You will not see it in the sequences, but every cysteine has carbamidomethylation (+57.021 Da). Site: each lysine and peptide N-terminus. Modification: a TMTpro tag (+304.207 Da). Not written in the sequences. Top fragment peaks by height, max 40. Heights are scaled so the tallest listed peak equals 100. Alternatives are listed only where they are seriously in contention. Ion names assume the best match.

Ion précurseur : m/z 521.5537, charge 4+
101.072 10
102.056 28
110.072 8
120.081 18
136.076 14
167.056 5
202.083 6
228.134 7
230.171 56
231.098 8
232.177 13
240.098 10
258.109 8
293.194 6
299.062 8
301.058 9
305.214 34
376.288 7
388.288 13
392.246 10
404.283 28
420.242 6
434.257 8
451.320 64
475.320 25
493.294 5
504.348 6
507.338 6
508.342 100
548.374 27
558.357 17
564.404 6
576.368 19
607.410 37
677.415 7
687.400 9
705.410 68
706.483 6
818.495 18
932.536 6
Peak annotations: 451.320 is y1; 508.342 is y2; 607.410 is y3; 706.483 is y4; 404.283 is b1; 475.320 is b2; 576.368 is b3; 705.410 is b4; 818.495 is b5; 932.536 is b6; 558.357 is b3-H2O; 687.400 is b4-H2O; 376.288 is a1; 548.374 is a3; 677.415 is a4; 202.083 is int(NS); 228.134 is int(IN); 231.098 is int(TE); 240.098 is int(EQ-H2O); 258.109 is int(EQ); 101.072 is immonium Q; 102.056 is immonium E; 305.214 is tag ion
Call: VATEINSTEQVVGK (secure, 99%)
Molecular formula: C78[13C]14H157N19[15N]4O30
Theoretical neutral mass: 2082.1818 Da
Error: +1.9 ppm
Bonds covered: 10 of 13
Measured neutral mass: 2082.186 Da

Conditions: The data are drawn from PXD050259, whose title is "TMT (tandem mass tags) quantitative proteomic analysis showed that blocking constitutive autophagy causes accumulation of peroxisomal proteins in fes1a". Sample: Arabidopsis thaliana. Sample details: material: seedlings; medium: MS solid medium. Digestion was done with trypsin. Which instrument and fragmentation? Q Exactive HF and HCD.